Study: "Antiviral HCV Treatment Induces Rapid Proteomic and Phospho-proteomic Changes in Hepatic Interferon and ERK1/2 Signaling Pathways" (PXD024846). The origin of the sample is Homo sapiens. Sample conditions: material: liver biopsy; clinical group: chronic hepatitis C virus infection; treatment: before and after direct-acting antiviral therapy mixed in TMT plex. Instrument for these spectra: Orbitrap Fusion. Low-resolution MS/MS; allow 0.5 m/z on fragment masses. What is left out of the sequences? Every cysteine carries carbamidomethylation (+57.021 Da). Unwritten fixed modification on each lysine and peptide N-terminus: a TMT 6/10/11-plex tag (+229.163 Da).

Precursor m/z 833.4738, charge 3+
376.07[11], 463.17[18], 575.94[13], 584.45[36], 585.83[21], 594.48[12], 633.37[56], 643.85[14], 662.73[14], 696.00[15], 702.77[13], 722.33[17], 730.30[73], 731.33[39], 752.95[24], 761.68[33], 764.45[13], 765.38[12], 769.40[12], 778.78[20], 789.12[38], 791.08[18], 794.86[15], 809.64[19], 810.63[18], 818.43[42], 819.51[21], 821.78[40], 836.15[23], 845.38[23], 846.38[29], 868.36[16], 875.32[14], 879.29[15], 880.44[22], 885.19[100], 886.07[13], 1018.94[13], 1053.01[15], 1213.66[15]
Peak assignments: y1+ 376.07, y2+ 463.17, y4+ 633.37, y5+ 730.30, y6+ 845.38, b6++ 575.94, b12++ 885.19, b15++ 1018.94, b7-H3PO4++ 584.45, b11-H2O++ 818.43, b16-H2O++ 1053.01, y12-H2O++ or b10-H3PO4++ 722.33, b11-H3PO4++ or y13-H2O++ 778.78, b12-H3PO4++ or y14-NH3++ 836.15
ID: KGS[+79.9663]LLIDSSTIDPAVSK (prob. 80%) or KGSLLIDSS[+79.9663]TIDPAVSK (prob. 10%) or KGSLLIDS[+79.9663]STIDPAVSK (prob. 5%)
The fragments leave the site open.
Precursor neutral mass: 2497.400 Da